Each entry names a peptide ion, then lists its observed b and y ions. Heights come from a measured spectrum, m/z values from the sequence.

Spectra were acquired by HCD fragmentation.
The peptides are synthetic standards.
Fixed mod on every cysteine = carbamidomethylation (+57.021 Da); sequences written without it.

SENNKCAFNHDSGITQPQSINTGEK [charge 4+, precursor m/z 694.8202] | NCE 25
	147.113 / 5 "y1"
	217.082 / 3 "b2"
	333.177 / 2 "y3"
	434.225 / 4 "y4"
	439.847 / 3 "b11+++"
	487.251 / 100 "y9++"
	525.560 / 3 "b14+++"
	548.267 / 7 "y5"
	551.280 / 3 "y10++"
	559.242 / 23 "b15+++"
	601.929 / 3 "b16+++"
	659.267 / 10 "b11++"
	661.352 / 4 "y6"
	702.784 / 6 "b12++"
	731.294 / 51 "b13++"
	748.384 / 32 "y7"
	787.836 / 39 "b14++"
	815.368 / 5 "b22+++"
	838.360 / 17 "b15++"
	876.442 / 9 "y8"
	902.389 / 27 "b16++"
	973.495 / 95 "y9"
	1202.501 / 3 "b10"

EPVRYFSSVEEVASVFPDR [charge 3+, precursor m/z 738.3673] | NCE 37
	175.119 / 71 "y1"
	290.146 / 4 "y2"
	387.199 / 42 "y3"
	482.272 / 3 "b4"
	534.267 / 71 "y4"
	597.793 / 4 "b10++"
	633.336 / 33 "y5"
	645.336 / 3 "b5"
	662.314 / 4 "b11++"
	720.367 / 87 "y6"
	791.405 / 100 "y7"
	792.404 / 41 "b6"
	879.436 / 7 "b7"
	890.473 / 25 "y8"
	966.468 / 21 "b8"
	1019.516 / 31 "y9"
	1065.536 / 24 "b9"
	1148.558 / 16 "y10"
	1194.579 / 31 "b10"
	1323.622 / 32 "b11"

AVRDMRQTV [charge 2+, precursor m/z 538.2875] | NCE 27
	118.086 / 6 "y1"
	219.134 / 13 "y2"
	327.214 / 16 "b3"
	365.195 / 23 "b6++"
	429.224 / 12 "b7++"
	442.241 / 79 "b4"
	479.748 / 14 "b8++"
	634.334 / 100 "y5"
	749.361 / 23 "y6"

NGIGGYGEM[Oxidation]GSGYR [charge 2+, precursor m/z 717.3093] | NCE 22
	172.072 / 23 "b2"
	175.119 / 5 "y1"
	285.156 / 63 "b3"
	338.182 / 1 "y2"
	342.177 / 10 "b4"
	395.204 / 6 "y3"
	399.199 / 3 "b5"
	482.236 / 1 "y4"
	518.214 / 3 "y9++"
	539.257 / 8 "y5"
	546.724 / 3 "y10++"
	562.262 / 5 "b6"
	575.235 / 15 "y11++"
	631.777 / 24 "y12++"
	660.288 / 16 "y13++"
	686.293 / 8 "y6"
	748.326 / 2 "b8"
	815.335 / 6 "y7"
	872.357 / 39 "y8"
	895.361 / 2 "b9"
	1035.420 / 10 "y9"
	1039.415 / 1 "b11"
	1092.442 / 20 "y10"
	1149.463 / 100 "y11"
	1262.547 / 2 "y12"

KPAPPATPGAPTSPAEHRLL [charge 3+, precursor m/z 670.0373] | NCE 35
	226.155 / 8 "b2"
	269.677 / 2 "y4++"
	297.192 / 10 "b3"
	332.195 / 2 "b7++"
	334.198 / 2 "y5++"
	369.716 / 3 "y6++"
	394.245 / 6 "b4"
	401.287 / 6 "y3"
	409.232 / 10 "b9++"
	418.243 / 46 "y7++"
	444.751 / 7 "b10++"
	461.759 / 16 "y8++"
	512.283 / 2 "y9++"
	538.346 / 36 "y4"
	560.809 / 18 "y10++"
	562.335 / 11 "b6"
	587.317 / 1 "b13++"
	596.328 / 2 "y11++"
	663.382 / 36 "b7"
	667.389 / 18 "y5"
	673.365 / 9 "y13++"
	738.426 / 26 "y6"
	807.934 / 3 "y16++"
	817.457 / 25 "b9"
	835.478 / 100 "y7"
	856.460 / 14 "y17++"
	888.494 / 56 "b10"
	922.510 / 35 "y8"
	1023.558 / 25 "y9"
	1086.594 / 2 "b12"
	1120.611 / 35 "y10"
	1173.626 / 3 "b13"
	1248.670 / 3 "y12"
	1345.722 / 7 "y13"